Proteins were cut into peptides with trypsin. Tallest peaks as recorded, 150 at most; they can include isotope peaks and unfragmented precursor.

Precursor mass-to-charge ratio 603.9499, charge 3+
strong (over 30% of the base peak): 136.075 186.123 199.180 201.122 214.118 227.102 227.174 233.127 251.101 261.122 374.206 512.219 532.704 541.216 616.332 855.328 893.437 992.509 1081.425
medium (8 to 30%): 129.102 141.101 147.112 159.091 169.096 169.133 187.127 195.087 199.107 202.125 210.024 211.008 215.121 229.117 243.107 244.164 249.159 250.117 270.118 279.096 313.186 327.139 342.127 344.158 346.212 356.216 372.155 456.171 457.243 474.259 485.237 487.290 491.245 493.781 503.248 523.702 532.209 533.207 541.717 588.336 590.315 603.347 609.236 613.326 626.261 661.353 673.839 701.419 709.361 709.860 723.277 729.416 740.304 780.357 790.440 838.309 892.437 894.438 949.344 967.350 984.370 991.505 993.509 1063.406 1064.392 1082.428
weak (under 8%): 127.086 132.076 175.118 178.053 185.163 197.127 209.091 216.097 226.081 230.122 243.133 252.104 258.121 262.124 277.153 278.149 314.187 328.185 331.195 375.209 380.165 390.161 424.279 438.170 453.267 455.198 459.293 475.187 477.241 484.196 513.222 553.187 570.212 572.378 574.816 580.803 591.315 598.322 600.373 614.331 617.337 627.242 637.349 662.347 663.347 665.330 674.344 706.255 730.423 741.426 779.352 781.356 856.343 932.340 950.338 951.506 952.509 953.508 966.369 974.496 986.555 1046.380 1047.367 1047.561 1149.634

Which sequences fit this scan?
LLEPYIPEDNNGQGHN
Probability: 0.99

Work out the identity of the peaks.
| m/z | ion |
|---|---|
| 199.180 | a2 |
| 136.075 | immonium Y |
| 227.174 | b2 |
| 374.206 | internal-PYI |
| 541.216 | y10^2 |
| 1081.425 | y10 |
| 512.219 | y5 |
| 616.332 | b5 |
| 855.328 | y8 |
| 532.704 | y10-NH3^2 |
| 327.139 | y3 |
| 729.416 | b6 |
| 1064.392 | y10-NH3 |
| 342.127 | internal-PED |
| 356.216 | b3 |
| 270.118 | y2 |
| 740.304 | y7 |
| 626.261 | y6 |
| 532.209 | y10-H2O^2 |
| 243.107 | internal-GQG |
| 588.336 | a5 |
| 838.309 | y8-NH3 |
| 984.370 | y9 |
| 541.717 | y10^2 M+1 |
| 1082.428 | y10 M+1 |
| 723.277 | y7-NH3 |
| 967.350 | y9-NH3 |
| 372.155 | internal-EPY-H2O |
| 701.419 | a6 |
| 1063.406 | y10-H2O |
| 456.171 | internal-PEDN |
| 609.236 | y6-NH3 |
| 503.248 | internal-LEPY |
| 533.207 | y10-NH3^2 M+1 |
| 570.212 | internal-PEDNN |
| 455.198 | y4 |
| 390.161 | internal-EPY |
| 438.170 | y4-NH3 |
| 453.267 | b4 |
| 513.222 | y5 M+1 |
| 598.322 | b5-H2O |
| 375.209 | internal-PYI M+1 |
| 966.369 | y9-H2O |
| 380.165 | internal-GQGH |
| 730.423 | b6 M+1 |
| 617.337 | b5 M+1 |

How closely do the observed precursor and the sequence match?
The deviation from the calculated m/z of 603.9516 is -2.8 ppm.

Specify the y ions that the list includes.
y2, y3, y4, y5, y6, y7, y8, y9 and y10.